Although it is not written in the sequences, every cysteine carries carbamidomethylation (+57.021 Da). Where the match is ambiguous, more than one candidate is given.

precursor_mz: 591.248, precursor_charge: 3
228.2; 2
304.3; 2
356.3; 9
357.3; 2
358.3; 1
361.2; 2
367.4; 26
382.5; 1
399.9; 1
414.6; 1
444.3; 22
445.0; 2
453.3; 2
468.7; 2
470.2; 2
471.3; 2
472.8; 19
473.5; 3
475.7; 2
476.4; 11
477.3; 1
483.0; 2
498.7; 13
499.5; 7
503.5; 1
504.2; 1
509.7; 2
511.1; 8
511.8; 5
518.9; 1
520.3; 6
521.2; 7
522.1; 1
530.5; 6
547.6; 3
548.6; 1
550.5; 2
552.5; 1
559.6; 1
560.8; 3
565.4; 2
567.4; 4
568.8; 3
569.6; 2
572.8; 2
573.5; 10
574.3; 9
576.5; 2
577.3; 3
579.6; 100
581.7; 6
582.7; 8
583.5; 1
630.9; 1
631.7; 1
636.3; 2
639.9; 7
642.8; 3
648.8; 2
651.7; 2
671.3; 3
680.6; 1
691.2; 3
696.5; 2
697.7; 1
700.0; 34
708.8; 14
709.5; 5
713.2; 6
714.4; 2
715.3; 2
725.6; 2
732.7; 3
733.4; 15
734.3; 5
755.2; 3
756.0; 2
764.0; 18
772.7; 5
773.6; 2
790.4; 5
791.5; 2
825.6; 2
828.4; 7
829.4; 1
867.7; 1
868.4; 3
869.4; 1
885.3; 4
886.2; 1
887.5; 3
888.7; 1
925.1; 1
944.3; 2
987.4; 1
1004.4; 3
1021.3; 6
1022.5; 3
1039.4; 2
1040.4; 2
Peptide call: NLQGGNEDGPGPCN(+0.98)GER (confident, 98%)
Modifications: deamidation on N14
Chemical formula: C68H106N24O30S
Calculated monoisotopic mass: 1770.7227 Da
Cleavages seen: 11 of 16
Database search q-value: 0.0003
Measured neutral mass: 1770.722 Da
Residues the ladder does not order: N1-L2, N6-E7, P10-G11, E16-R17
Peak labels: y2+ = 304.3, y3+ = 361.2, y4+ = 476.4, y5+ = 636.3, y6+ = 733.4, y6++ = 367.4, y8+ = 887.5, y8++ = 444.3, y9++ = 472.8, y10++ = 530.5, y14++ = 708.8, b2+ = 228.2, b3+ = 356.3, b5+ = 470.2, b8+ = 828.4, b9+ = 885.3, y14-H2O++ = 700.0, y15-H2O++ = 764.0, b6-NH3+ = 567.4, b3+ 13C = 357.3, y4+ 13C = 477.3, y6+ 13C = 734.3, b8+ 13C = 829.4, b9+ 13C = 886.2, y8+ 13C = 888.7

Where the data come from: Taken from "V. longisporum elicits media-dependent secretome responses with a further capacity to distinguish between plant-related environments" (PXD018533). The sample derives from Verticillium longisporum. Supernatant proteins precipitated with TCA/acetone, separated by 12% SDS-PAGE, lanes cut into ten slices, in-gel trypsin digestion; C18 PepMap nano-LC with LTQ Velos Pro MS/MS; Proteome Discoverer Sequest/Mascot search, spectral counting. Experimental condition: strain: Vl43; material: culture supernatant (exoproteome); medium: simulated xylem medium; time: 4 days in test medium after 4 days pre-culture. Digestion protease: trypsin. MS instrument: LTQ Orbitrap Velos | fragmentation: CID. Low-resolution MS/MS; allow 0.5 m/z on fragment masses.